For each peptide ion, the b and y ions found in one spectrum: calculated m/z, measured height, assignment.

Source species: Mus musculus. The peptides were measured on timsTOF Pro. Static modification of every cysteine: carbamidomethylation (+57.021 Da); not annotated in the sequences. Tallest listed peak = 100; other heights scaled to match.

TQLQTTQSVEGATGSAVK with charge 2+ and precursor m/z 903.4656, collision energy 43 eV
- 343.198|100 "b3"
- 461.272|70 "y5"
- 471.256|77 "b4"
- 562.320|71 "y6"
- 572.304|53 "b5"
- 633.357|13 "y7"
- 673.352|29 "b6"
- 690.378|17 "y8"
- 801.410|46 "b7"
- 819.421|73 "y9"
- 918.489|53 "y10"
- 1005.521|78 "y11"

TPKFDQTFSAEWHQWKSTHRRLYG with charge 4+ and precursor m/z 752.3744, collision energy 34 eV
- 664.389|58 "y5"
- 716.384|80 "y11++"
- 784.913|100 "y12++"
- 788.365|72 "b13++"
- 818.404|76 "b7"
- 877.953|52 "y13++"
- 942.474|60 "y14++"
- 977.993|38 "y15++"
- 1021.509|35 "y16++"

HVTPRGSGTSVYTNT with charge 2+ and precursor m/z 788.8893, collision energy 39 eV
- 335.156|63 "y3"
- 338.182|69 "b3"
- 498.219|100 "y4"
- 591.336|40 "b5"
- 597.288|53 "y5"
- 648.358|12 "b6"
- 893.459|30 "b9"
- 980.491|37 "b10"
- 1079.559|10 "b11"

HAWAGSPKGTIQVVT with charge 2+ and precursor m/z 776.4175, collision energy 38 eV
- 395.183|72 "b3"
- 446.261|72 "y4"
- 466.220|100 "b4"
- 523.241|92 "b5"
- 559.345|37 "y5"
- 610.273|18 "b6"
- 717.414|95 "y7"
- 835.421|68 "b8"
- 942.562|75 "y9"
- 993.490|37 "b10"
- 1029.594|53 "y10"
- 1086.615|72 "y11"

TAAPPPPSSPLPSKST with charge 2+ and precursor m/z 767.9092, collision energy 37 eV
- 335.193|49 "y3"
- 341.182|73 "b4"
- 519.277|100 "y5"
- 535.287|68 "b6"
- 719.372|94 "b8"
- 729.414|46 "y7"
- 806.404|43 "b9"
- 816.446|56 "y8"
- 1016.541|37 "b11"
- 1097.584|34 "y11"

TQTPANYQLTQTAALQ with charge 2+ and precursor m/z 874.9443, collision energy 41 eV
- 331.161|99 "b3"
- 331.198|68 "y3"
- 402.235|51 "y4"
- 428.214|100 "b4"
- 499.251|78 "b5"
- 503.282|84 "y5"
- 613.294|57 "b6"
- 732.389|36 "y7"
- 776.357|36 "b7"
- 845.473|44 "y8"
- 904.416|49 "b8"
- 1017.500|79 "b9"

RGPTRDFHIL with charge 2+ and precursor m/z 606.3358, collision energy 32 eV
- 382.245|7 "y3"
- 412.230|42 "b4"
- 529.313|100 "y4"
- 568.331|35 "b5"
- 644.340|44 "y5"
- 683.358|67 "b6"
- 830.427|52 "b7"
- 901.489|39 "y7"
- 967.486|38 "b8"
- 998.542|6 "y8"
- 1055.563|22 "y9"

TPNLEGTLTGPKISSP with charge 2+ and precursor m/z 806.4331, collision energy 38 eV
- 426.235|49 "b4"
- 555.277|41 "b5"
- 628.366|40 "y6"
- 685.388|87 "y7"
- 713.346|69 "b7"
- 786.436|57 "y8"
- 826.430|100 "b8"
- 899.520|52 "y9"
- 927.478|92 "b9"
- 1000.567|38 "y10"
- 1057.589|22 "y11"

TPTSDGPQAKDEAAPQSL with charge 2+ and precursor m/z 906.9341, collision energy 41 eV
- 300.155|22 "b3"
- 347.193|26 "y3"
- 387.187|9 "b4"
- 444.245|100 "y4"
- 502.214|20 "b5"
- 515.282|20 "y5"
- 586.320|21 "y6"
- 715.362|24 "y7"
- 784.347|13 "b8"
- 855.384|28 "b9"
- 958.484|22 "y9"
- 983.479|26 "b10"
- 1029.521|11 "y10"
- 1098.506|5 "b11"

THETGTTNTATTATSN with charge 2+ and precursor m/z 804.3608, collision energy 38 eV
- 321.140|100 "y3"
- 368.156|51 "b3"
- 392.178|67 "y4"
- 469.204|29 "b4"
- 493.225|73 "y5"
- 526.226|11 "b5"
- 594.273|87 "y6"
- 627.273|74 "b6"
- 665.310|64 "y7"
- 728.321|26 "b7"
- 766.358|22 "y8"
- 842.364|58 "b8"
- 880.401|25 "y9"
- 943.412|46 "b9"
- 981.448|22 "y10"
- 1014.449|98 "b10"
- 1082.496|6 "y11"

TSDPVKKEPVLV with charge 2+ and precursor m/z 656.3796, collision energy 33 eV
- 401.167|63 "b4"
- 427.292|50 "y4"
- 500.235|85 "b5"
- 556.334|100 "y5"
- 628.330|47 "b6"
- 684.429|47 "y6"
- 756.425|46 "b7"
- 812.524|82 "y7"
- 885.468|46 "b8"
- 1008.645|72 "y9"
- 1081.589|85 "b10"

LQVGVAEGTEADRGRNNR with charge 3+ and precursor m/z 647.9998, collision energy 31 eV
- 341.218|66 "b3"
- 398.240|42 "b4"
- 403.205|27 "y3"
- 479.750|33 "y8++"
- 497.308|26 "b5"
- 568.345|13 "b6"
- 623.306|49 "y11++"
- 687.827|29 "y12++"
- 723.346|46 "y13++"
- 772.428|21 "y6"
- 772.880|77 "y14++"
- 801.391|69 "y15++"
- 850.925|100 "y16++"
- 914.954|42 "y17++"